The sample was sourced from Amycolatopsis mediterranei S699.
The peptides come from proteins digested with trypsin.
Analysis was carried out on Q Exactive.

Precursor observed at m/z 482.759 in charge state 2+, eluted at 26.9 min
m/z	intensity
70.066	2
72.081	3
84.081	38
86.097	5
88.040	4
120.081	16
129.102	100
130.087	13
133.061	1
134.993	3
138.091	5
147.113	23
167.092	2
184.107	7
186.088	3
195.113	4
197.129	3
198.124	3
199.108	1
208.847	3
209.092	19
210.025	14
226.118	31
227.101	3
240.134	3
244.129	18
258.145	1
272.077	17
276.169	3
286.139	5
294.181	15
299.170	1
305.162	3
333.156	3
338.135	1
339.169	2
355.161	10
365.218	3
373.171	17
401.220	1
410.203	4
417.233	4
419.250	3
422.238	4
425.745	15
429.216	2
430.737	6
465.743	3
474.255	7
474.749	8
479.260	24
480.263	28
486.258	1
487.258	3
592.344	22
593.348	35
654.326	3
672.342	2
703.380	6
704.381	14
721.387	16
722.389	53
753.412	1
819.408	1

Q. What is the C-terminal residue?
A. Lysine, written K.

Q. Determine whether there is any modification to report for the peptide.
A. No, there is none to report.

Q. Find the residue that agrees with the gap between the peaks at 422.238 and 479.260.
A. gap=57.022; residue=glycine (G); residue mass=57.021

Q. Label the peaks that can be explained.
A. 129.102 is y1-H2O, 84.081 is immonium K-NH3, 226.118 is b2-H2O, 479.260 is y5, 147.113 is y1, 592.344 is y6, 244.129 is b2, 373.171 is b3, 120.081 is immonium F, 721.387 is y7, 294.181 is y2, 130.087 is y1-NH3, 355.161 is b3-H2O, 703.380 is y7-H2O, 86.097 is immonium L/I, 422.238 is y4, 88.040 is a1, 333.156 is internal GGAF, 276.169 is y2-H2O, 186.088 is internal GGA, 365.218 is y3, 240.134 is y5++, 227.101 is b2-NH3, 486.258 is b4, 299.170 is internal IGGA

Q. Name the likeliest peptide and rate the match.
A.
1. DKEIGGAFK: 0.99